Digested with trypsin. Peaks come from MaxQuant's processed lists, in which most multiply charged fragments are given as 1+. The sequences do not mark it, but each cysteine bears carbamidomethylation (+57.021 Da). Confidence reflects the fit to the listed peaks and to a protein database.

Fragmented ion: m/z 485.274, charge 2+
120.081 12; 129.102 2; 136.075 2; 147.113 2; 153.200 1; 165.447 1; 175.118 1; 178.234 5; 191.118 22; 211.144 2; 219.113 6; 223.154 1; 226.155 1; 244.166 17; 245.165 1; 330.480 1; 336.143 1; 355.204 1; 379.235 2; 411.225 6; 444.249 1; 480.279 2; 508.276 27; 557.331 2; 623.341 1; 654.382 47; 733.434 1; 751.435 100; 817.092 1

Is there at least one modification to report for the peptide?
No, none to report.

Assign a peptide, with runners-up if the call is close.
AFPPLAEPK - 99%

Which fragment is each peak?
751.44 is y7; 654.38 is y6; 508.28 is int. PPLAE; 191.12 is a2; 244.17 is y2; 120.08 is immonium F; 411.23 is int. PLAE; 219.11 is b2; 557.33 is y5; 147.11 is y1; 129.10 is y1-H2O; 211.14 is int. PL; 379.24 is int. PPLA; 444.25 is y4; 226.16 is y2-H2O

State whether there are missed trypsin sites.
Zero.

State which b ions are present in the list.
b2.